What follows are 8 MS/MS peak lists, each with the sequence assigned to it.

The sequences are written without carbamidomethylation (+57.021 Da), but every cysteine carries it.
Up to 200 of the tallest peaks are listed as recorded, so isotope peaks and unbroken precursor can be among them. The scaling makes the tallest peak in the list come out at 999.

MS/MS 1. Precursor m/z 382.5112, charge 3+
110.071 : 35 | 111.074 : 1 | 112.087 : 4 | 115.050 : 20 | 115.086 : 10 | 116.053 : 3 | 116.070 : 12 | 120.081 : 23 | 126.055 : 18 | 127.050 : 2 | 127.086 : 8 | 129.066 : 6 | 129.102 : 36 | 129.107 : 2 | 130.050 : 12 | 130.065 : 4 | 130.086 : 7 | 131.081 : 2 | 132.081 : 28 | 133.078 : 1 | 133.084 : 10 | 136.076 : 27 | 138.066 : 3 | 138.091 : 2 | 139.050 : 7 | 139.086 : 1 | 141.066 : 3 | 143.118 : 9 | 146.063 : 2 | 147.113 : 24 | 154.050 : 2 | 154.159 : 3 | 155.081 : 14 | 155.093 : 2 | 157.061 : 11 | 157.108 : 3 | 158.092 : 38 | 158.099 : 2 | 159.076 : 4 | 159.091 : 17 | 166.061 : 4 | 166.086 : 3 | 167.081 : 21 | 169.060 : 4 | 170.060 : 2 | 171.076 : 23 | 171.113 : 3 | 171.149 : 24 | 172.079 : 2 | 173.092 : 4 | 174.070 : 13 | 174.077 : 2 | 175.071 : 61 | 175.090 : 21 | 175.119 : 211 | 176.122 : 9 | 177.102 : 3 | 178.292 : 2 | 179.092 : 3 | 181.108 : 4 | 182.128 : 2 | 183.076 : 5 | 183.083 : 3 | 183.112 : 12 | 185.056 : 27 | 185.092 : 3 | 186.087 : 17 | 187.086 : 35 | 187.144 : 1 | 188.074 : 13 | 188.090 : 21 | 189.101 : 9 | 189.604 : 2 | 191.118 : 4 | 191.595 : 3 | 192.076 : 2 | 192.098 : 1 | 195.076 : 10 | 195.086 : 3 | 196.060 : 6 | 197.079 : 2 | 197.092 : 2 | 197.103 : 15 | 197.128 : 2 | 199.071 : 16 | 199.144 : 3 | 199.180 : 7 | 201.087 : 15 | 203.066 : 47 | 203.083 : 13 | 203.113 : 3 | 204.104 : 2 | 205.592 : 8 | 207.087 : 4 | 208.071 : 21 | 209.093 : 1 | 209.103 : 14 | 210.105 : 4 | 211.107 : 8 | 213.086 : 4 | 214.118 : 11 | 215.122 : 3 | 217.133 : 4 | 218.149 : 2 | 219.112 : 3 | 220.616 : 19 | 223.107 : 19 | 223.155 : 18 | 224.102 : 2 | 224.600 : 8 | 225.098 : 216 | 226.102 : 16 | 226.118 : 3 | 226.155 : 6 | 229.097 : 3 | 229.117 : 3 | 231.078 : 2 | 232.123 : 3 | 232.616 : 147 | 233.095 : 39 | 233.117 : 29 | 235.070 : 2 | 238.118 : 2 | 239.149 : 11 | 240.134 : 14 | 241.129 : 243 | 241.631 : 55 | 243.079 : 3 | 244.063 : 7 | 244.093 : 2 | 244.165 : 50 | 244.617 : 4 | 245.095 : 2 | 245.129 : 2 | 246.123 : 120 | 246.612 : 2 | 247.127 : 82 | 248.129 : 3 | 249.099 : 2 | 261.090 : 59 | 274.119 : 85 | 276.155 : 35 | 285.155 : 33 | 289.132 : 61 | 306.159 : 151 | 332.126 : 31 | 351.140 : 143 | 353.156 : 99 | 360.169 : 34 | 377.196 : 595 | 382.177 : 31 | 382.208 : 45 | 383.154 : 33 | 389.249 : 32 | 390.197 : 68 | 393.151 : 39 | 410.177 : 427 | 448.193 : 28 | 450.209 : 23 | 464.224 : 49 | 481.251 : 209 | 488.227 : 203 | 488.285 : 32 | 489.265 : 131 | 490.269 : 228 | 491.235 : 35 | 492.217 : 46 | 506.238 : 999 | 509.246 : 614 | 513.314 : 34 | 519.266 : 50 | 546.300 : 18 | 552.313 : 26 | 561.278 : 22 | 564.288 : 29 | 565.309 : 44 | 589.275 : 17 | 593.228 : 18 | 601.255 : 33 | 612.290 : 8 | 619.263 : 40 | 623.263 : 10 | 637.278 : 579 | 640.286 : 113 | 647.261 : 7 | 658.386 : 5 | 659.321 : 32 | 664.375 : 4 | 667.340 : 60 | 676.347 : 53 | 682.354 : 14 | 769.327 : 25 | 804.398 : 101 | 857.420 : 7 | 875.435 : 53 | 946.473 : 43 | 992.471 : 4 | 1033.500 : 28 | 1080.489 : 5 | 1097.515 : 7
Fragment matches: y4 506.238 | b5 509.246 | y3 377.196 | y5 637.278 | b4 410.177 | b2 225.098 | y1 175.119 | a5 481.251 | y4-H2O 488.227 | y2 306.159 | b5-H2O^2 246.123 | b6 640.286 | b3 353.156 | y2-NH3 289.132 | internal ME 261.090 | b5-NH3 492.217 | y5-H2O 619.263 | internal ME-CO 233.095 | b4-NH3 393.151 | y1-NH3 158.092 | b5-H2O 491.235 | imm. H 110.071 | y3-NH3 360.169 | internal QGV 285.155 | internal MEA 332.126 | b7 769.327 | internal AM-CO 175.090 | internal QG 186.087 | b2 isotope 226.102 | a2 197.103 | internal EA 201.087 | internal AM 203.083 | b6-NH3 623.263 | y3^2 189.101 | y1 isotope 176.122 | a6 612.290 | b4^2 205.592 | internal EA-H2O 183.076 | imm. R-NH3 112.087 | internal EA-CO 173.092 | y4-H2O^2 244.617 | b2-H2O 207.087 | internal ME-H2O 243.079 | y1-H2O 157.108 | y3^2 isotope 189.604 | b5-NH3^2 246.612 | b4-NH3^2 197.079 | imm. H isotope 111.074
Leading candidate: SHQGVMEAMR
Confidence: almost certain
Residues whose order the peaks leave open: S1-H2

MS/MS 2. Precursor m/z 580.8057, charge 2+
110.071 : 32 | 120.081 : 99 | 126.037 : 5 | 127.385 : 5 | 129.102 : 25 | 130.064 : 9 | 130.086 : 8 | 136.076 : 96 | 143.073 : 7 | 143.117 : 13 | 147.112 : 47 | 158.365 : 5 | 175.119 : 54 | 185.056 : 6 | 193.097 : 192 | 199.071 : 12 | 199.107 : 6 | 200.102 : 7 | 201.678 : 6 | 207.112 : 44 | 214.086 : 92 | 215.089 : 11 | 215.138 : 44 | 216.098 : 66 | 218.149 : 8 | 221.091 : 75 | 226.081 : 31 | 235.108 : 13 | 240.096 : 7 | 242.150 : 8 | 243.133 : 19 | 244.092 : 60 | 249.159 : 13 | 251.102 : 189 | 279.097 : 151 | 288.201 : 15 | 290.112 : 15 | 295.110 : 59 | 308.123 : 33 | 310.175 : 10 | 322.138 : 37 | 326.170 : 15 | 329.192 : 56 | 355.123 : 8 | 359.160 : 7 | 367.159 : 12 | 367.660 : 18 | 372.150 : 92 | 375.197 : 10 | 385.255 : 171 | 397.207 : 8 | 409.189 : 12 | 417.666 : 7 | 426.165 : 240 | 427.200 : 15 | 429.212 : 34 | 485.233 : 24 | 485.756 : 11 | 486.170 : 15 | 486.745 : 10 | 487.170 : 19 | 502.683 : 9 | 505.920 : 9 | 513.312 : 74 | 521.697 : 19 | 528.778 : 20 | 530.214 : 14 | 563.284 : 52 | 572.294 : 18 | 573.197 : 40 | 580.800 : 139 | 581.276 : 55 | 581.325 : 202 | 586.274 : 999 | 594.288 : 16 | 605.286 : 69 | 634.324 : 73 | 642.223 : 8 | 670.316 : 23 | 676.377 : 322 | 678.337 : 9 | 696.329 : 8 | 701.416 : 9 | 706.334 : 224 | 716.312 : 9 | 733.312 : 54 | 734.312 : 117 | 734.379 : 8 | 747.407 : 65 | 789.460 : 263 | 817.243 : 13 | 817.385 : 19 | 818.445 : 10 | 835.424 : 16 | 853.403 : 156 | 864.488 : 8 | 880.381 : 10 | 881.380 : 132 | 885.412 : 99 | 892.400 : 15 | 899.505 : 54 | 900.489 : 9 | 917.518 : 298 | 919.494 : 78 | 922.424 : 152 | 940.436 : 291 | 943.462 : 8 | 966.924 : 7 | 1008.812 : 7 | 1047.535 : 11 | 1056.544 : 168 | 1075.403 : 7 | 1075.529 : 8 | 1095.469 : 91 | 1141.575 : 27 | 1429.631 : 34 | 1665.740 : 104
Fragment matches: y5 676.377 | y7 917.518 | y6 789.460 | y3 385.255 | imm. Y 136.076 | b3 372.150 | y4 513.312 | a2 216.098 | b2 244.092 | y1 175.119 | b2-H2O 226.081 | b4 485.233 | precursor-NH3^2 572.294 | y2 288.201 | y7-NH3 900.489 | b3-NH3 355.123
Leading candidate: NEQLYQPLR
Confidence: almost certain
Residues whose order the peaks leave open: N1-E2

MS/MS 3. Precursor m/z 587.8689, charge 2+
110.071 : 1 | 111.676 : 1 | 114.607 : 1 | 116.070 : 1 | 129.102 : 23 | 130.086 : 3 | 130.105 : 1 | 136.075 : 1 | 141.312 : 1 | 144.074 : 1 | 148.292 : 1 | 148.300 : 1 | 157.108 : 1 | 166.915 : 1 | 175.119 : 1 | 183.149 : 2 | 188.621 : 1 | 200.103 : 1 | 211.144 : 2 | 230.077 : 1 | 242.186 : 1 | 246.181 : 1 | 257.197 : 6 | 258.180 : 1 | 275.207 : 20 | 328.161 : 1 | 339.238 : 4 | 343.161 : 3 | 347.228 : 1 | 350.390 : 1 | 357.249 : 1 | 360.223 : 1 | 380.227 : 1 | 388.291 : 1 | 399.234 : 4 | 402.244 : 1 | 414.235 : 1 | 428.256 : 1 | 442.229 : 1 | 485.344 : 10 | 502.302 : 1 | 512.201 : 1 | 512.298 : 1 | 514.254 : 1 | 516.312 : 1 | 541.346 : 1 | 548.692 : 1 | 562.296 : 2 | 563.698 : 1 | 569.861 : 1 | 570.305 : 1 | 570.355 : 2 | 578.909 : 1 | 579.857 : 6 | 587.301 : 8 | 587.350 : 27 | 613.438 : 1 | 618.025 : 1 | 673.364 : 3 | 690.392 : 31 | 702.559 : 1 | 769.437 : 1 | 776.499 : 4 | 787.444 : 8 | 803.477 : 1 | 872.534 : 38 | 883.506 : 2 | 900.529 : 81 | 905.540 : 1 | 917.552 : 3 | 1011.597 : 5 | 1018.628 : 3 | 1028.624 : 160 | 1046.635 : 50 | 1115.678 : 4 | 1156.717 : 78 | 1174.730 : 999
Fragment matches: precursor 1174.730 | b8 1028.624 | b7 900.529 | a7 872.534 | b5 690.392 | y1-H2O 129.102 | y2 275.207 | y4 485.344 | b6 787.444 | y2-H2O 257.197 | b8-NH3 1011.597 | internal KPI 339.238 | b3 399.234 | y6 776.499 | y8 1018.628 | b5-NH3 673.364 | y1-NH3 130.086 | b4 562.296 | b7-NH3 883.506 | y2-NH3 258.180 | y5 613.438 | y3 388.291 | y7 905.540 | y1-H2O isotope 130.105 | b6-H2O 769.437 | internal YKPI 502.302 | imm. Y 136.075
Leading candidate: RLEYKPIKK
Confidence: highly likely
Residues whose order the peaks leave open: none

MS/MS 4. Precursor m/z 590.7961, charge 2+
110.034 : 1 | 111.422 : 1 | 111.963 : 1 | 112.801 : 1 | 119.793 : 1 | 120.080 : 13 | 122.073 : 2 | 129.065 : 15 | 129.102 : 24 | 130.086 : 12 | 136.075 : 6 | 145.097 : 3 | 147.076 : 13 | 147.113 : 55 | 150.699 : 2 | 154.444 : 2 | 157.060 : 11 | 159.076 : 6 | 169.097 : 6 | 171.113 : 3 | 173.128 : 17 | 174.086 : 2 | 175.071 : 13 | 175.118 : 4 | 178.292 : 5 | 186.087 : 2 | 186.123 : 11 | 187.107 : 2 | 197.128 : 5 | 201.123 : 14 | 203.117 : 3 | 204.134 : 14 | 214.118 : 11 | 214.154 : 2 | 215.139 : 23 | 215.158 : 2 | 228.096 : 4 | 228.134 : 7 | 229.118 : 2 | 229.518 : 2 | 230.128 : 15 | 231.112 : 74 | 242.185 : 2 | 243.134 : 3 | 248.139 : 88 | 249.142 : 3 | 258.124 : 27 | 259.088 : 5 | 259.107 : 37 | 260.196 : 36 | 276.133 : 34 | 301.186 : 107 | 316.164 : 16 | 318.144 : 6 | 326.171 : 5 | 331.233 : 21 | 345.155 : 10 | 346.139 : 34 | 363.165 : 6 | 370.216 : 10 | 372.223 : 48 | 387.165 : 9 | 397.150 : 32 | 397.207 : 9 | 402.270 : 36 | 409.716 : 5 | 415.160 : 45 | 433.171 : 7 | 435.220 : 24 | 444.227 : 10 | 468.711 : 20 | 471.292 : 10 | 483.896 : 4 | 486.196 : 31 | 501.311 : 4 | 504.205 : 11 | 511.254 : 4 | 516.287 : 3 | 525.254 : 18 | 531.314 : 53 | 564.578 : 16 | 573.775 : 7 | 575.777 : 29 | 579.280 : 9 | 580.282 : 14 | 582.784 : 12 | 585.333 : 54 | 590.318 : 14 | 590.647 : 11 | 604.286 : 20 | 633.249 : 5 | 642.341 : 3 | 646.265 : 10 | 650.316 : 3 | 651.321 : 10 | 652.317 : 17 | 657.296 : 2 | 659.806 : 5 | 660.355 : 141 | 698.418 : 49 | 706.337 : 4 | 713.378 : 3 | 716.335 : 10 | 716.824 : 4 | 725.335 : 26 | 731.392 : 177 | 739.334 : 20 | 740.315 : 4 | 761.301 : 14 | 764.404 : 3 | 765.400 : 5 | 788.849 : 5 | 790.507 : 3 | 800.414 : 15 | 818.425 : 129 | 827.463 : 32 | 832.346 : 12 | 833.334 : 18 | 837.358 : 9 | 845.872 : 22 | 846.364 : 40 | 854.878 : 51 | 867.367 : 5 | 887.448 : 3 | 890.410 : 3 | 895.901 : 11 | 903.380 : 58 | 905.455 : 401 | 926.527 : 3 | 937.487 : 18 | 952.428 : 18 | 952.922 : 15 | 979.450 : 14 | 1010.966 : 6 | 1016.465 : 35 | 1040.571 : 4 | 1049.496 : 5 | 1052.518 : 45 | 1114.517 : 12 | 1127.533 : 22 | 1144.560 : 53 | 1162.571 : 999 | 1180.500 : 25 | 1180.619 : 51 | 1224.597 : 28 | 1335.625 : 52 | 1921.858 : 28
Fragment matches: y9 905.455 | y7 731.392 | y6 660.355 | y8 818.425 | a2 248.139 | b9-H2O 903.380 | y1 147.113 | y5 531.314 | y10 1052.518 | b2-NH3 259.107 | y4 402.270 | y2 260.196 | b10-H2O 1016.465 | b2 276.133 | b3-NH3 346.139 | b2-H2O 258.124 | y1-H2O 129.102 | y3 331.233 | b8-NH3 833.334 | y8-H2O 800.414 | b7-H2O 761.301 | imm. F 120.080 | y1-NH3 130.086 | b8-H2O 832.346 | b5-NH3 504.205 | y9-H2O^2 444.227 | b3-H2O 345.155 | b4-NH3 433.171 | b3 363.165 | b6-NH3 633.249 | y8^2 409.716 | y9-H2O 887.448 | a2 isotope 249.142 | y6-H2O 642.341 | y7-H2O 713.378 | y2-H2O 242.185
Leading candidate: QFSSAEEAALK
Confidence: almost certain
Residues whose order the peaks leave open: none

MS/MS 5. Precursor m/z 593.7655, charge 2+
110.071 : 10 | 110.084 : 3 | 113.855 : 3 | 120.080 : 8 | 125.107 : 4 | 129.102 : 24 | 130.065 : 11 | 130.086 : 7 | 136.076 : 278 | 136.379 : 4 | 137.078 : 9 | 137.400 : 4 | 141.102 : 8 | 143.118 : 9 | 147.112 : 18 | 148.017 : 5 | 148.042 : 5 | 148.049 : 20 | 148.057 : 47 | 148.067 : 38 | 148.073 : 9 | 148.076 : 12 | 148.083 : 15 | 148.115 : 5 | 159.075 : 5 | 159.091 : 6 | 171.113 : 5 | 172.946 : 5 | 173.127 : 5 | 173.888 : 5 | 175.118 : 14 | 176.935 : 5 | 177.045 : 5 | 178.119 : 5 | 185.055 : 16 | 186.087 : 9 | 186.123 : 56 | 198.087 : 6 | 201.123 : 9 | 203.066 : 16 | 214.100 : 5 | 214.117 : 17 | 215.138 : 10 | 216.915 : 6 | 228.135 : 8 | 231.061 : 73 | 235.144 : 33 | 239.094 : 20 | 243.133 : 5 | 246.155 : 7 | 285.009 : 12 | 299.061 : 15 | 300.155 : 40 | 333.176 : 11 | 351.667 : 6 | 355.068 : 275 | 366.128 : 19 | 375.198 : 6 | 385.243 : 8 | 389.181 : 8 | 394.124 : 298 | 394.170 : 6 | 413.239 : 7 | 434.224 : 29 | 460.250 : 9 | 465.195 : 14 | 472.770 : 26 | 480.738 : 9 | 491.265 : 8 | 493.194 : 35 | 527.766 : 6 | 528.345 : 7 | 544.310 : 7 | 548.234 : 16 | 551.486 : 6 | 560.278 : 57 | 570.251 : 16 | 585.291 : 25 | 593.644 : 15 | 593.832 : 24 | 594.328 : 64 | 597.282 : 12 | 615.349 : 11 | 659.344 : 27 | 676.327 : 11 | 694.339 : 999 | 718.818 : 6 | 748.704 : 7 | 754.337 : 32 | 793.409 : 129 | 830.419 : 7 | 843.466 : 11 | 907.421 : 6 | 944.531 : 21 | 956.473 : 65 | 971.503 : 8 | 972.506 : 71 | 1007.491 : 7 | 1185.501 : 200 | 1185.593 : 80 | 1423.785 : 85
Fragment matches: y6 694.339 | b3 394.124 | imm. Y 136.076 | y7 793.409 | b2 231.061 | y8 956.473 | b4 493.194 | y4 434.224 | y1-H2O 129.102 | a3 366.128 | y1 147.112 | a2 203.066 | internal PYTGE 548.234 | a4 465.195 | y5 597.282 | y6-H2O 676.327 | y3 333.176 | imm. Y isotope 137.078 | y1-NH3 130.086 | internal TG 159.075
Leading candidate: DDYVPYTGEK
Confidence: almost certain
Residues whose order the peaks leave open: G8-E9

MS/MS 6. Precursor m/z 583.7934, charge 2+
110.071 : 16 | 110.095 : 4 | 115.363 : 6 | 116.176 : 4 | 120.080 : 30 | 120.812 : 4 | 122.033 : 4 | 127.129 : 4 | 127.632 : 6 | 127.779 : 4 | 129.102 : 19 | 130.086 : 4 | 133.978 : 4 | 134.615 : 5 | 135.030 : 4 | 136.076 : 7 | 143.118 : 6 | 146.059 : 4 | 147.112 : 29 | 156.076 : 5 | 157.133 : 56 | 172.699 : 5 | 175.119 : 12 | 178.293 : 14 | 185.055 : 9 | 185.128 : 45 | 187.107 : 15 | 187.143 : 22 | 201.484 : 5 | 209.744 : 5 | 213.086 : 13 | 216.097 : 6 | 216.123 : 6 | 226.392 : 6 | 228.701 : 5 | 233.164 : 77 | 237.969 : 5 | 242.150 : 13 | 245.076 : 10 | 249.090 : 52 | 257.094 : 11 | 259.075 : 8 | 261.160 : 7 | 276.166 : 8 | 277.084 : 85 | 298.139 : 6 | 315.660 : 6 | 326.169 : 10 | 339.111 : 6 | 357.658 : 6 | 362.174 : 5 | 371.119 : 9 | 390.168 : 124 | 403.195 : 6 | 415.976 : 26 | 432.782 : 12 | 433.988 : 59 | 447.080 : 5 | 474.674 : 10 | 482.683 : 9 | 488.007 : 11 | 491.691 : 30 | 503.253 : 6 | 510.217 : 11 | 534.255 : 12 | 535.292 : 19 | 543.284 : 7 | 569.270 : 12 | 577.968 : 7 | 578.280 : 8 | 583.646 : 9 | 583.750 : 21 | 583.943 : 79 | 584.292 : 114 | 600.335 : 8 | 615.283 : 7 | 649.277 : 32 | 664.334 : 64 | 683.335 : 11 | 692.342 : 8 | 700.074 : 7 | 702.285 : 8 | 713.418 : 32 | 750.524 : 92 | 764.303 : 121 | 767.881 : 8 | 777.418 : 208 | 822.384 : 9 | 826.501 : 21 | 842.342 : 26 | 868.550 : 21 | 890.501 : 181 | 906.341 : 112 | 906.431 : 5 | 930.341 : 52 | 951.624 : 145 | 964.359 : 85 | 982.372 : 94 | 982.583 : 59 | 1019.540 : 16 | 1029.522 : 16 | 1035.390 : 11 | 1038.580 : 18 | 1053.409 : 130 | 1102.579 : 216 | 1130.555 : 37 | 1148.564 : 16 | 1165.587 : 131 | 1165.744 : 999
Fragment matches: y6 777.418 | y7 890.501 | b3 390.168 | b2 277.084 | y5 664.334 | a2 249.090 | y6-CH4SO 713.418 | y1 147.112 | y7-CH4SO 826.501 | y1-H2O 129.102 | y4 535.292 | y8 1019.540 | b2-CH4SO 213.086 | b3-CH4SO 326.169 | b2-H2O 259.075 | y5-CH4SO 600.335 | b4 503.253 | a3 362.174 | y1-NH3 130.086
Leading candidate: M(+15.99)EILEM(+15.99)QLK
Confidence: almost certain
Residues whose order the peaks leave open: M6-L8

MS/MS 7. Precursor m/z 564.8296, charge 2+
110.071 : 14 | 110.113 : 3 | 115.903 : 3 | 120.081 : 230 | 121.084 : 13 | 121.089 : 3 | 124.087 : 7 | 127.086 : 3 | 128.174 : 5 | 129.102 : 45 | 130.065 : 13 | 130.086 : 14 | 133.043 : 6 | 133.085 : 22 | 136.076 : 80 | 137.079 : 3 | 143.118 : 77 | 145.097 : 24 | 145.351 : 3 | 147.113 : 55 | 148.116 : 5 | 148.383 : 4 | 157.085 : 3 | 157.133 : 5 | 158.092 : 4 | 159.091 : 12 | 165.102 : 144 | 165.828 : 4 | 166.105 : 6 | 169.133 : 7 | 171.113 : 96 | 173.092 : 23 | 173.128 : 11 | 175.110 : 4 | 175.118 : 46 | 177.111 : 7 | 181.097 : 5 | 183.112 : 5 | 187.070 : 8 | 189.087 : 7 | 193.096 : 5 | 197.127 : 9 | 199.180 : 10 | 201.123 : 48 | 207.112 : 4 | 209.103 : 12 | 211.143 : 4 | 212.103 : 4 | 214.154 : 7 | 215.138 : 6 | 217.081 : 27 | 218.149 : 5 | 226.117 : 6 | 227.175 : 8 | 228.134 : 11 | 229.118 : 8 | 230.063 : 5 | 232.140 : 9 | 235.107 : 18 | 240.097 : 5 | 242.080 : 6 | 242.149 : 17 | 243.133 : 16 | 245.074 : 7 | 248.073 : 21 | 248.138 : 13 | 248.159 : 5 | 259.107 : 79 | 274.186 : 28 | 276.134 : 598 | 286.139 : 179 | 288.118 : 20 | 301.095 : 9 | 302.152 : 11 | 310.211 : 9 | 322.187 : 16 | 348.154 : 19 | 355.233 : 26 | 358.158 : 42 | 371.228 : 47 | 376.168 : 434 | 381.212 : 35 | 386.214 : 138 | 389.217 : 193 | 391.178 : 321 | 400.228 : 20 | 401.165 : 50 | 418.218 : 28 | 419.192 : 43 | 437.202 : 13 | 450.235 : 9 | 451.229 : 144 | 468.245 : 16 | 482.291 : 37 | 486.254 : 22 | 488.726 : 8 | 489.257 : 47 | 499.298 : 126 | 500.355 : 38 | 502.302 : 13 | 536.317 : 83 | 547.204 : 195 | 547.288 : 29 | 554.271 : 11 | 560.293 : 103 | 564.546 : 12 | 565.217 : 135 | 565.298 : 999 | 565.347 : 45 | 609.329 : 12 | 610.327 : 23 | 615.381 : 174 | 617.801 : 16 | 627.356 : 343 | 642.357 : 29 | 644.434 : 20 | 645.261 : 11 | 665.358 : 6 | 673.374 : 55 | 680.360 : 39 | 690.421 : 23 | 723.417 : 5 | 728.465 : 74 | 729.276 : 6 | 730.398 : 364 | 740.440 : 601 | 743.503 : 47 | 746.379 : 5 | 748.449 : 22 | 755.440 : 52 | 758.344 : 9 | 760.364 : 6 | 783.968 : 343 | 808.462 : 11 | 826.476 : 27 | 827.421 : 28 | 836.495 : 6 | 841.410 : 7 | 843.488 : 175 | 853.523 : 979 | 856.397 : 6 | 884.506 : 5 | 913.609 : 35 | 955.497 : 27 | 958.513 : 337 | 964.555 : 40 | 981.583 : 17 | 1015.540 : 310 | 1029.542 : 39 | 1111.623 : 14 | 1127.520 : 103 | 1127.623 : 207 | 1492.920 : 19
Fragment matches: y7 853.523 | y6 740.440 | b2 276.134 | y5 627.356 | imm. F 120.081 | b3 389.217 | y3 386.214 | y4 499.298 | b2-NH3 259.107 | y1 175.118 | y8-NH3 964.555 | internal QII 355.233 | y5-NH3 610.327 | y8 981.583 | b4 502.302 | imm. F isotope 121.084 | a2 248.138 | y7-NH3 836.495 | y6-NH3 723.417 | y1-NH3 158.092
Leading candidate: FQIIQLPNR
Confidence: almost certain
Residues whose order the peaks leave open: P7-N8

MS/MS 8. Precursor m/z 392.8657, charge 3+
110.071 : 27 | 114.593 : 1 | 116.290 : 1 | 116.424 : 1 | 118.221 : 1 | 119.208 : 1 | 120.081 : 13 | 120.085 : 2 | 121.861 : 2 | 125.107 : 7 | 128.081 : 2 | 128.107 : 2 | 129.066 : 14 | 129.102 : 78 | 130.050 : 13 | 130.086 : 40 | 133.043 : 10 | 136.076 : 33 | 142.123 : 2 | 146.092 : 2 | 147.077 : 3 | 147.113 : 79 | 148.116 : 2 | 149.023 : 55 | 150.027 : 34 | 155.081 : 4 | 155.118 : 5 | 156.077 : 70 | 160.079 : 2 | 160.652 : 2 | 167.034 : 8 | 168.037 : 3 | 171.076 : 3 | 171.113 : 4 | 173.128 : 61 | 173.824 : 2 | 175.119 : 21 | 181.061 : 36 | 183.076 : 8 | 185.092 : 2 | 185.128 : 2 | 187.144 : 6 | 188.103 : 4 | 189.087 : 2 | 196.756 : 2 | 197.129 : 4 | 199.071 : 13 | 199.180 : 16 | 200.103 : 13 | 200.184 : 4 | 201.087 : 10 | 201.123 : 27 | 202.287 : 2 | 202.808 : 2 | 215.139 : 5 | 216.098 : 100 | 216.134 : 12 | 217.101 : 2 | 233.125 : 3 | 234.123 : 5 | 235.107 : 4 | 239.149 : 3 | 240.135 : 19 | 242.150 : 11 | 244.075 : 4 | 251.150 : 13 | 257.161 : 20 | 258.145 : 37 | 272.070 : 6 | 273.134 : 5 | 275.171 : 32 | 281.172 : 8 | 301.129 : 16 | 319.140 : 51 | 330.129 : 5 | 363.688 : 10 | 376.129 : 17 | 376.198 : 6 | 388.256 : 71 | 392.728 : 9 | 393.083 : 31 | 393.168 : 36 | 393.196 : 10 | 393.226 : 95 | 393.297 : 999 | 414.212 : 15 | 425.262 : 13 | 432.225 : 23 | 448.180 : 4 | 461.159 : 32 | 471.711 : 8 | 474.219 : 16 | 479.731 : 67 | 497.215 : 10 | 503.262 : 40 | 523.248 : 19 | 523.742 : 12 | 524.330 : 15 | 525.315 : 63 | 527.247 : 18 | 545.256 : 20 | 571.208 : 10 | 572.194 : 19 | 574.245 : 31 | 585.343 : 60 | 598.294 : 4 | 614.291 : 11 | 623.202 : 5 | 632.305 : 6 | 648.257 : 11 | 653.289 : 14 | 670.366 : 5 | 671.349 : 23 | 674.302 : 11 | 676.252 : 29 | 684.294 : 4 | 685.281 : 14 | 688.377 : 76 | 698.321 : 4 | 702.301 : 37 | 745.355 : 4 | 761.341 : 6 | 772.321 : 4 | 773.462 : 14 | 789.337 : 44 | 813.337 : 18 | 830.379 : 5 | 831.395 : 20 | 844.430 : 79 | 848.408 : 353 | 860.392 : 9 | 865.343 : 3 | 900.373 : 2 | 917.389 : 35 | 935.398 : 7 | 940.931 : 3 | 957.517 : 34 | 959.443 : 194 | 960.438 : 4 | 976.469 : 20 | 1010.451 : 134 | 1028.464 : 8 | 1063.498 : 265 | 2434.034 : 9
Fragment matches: y6 848.408 | y8 1063.498 | y7-NH3 959.443 | internal SQ 216.098 | y1 147.113 | y1-H2O 129.102 | y5 688.377 | y3 388.256 | y4 525.315 | a2 173.128 | b6 789.337 | y1-NH3 130.086 | y2-NH3 258.145 | imm. Y 136.076 | internal CYH 461.159 | y2 275.171 | internal CYHL 574.245 | b2 201.123 | imm. H 110.071 | y5-NH3 671.349 | y2-H2O 257.161 | y7 976.469 | y8-H2O^2 523.248 | internal SQC 376.129 | internal YH 301.129 | internal YHL 414.212 | internal HL 251.150 | y8-NH3^2 523.742 | internal LQ 242.150 | imm. C(cam) 133.043 | a6 761.341 | internal YH-CO 273.134 | internal SQ-CO 188.103 | y7-NH3 isotope 960.438 | internal SQ isotope 217.101 | y1 isotope 148.116
Leading candidate: LSQCYHLQK
Confidence: almost certain
Residues whose order the peaks leave open: none

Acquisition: The analysed material came from Mus musculus. Digestion protease: trypsin. The instrument in this experiment was Orbitrap Fusion Lumos. Fragment peaks have been charge-reduced to 1+ wherever their charge could be determined.